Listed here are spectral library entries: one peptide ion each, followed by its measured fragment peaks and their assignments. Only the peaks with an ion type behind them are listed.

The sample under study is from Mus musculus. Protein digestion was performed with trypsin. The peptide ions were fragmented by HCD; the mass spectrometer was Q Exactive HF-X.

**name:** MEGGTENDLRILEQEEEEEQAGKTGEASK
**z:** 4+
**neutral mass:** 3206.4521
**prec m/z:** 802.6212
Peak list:
233.10,82 (a2); 234.14,12 (y2)
258.11,8 (int. EQ); 259.09,10 (int. EE)
261.09,55 (b2); 305.18,16 (y3)
318.11,11 (b3); 387.15,5 (int. EQE)
479.75,4 (y10-H2O++); 480.24,6 (y10-NH3++)
488.76,5 (y10++); 491.25,8 (y5)
544.27,7 (y11-H2O++); 553.28,6 (y11++)
592.29,22 (y6); 617.80,8 (y12++)
673.32,6 (y13-H2O++); 682.32,9 (y13++)
777.41,40 (y8); 848.45,37 (y9)
983.12,100 (y27+++); 1026.15,30 (y28+++)
1105.55,15 (y11); 1234.60,11 (y12)
1329.63,5 (b12); 1363.64,10 (y13)
1458.67,4 (b13); 1492.66,6 (y14)
END
Confidence in the match: confident, 99%

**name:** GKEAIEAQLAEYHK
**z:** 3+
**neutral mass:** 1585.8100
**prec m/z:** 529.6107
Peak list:
110.07,66 (imm(H)); 129.10,100 (y1-H2O)
136.08,20 (imm(Y)); 147.11,33 (y1)
201.09,19 (int. EA); 284.17,21 (y2)
301.13,14 (int. YH); 315.17,10 (b3)
380.71,6 (y6++); 386.21,12 (b4)
447.24,21 (y3); 499.29,14 (b5)
576.28,17 (y4); 628.33,14 (b6)
629.31,11 (y5-H2O); 647.32,57 (y5)
699.37,12 (b7); 760.41,90 (y6)
827.42,14 (b8); 871.43,12 (y7-NH3)
959.49,9 (y8); 1088.52,6 (y9)
END
Confidence in the match: confident, 99%

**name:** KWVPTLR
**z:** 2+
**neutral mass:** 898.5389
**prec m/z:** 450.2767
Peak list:
70.07,35 (imm(P)); 72.08,31 (imm(V))
84.08,100 (imm(K-NH3)); 86.10,49 (imm(L/I))
175.12,31 (y1); 298.15,17 (b2-NH3)
315.18,5 (b2); 396.24,3 (b3-H2O)
414.25,8 (b3); 441.76,6 (prec-NH3++)
486.30,62 (y4); 585.37,40 (y5)
771.45,34 (y6)
END
Confidence in the match: confident, 98%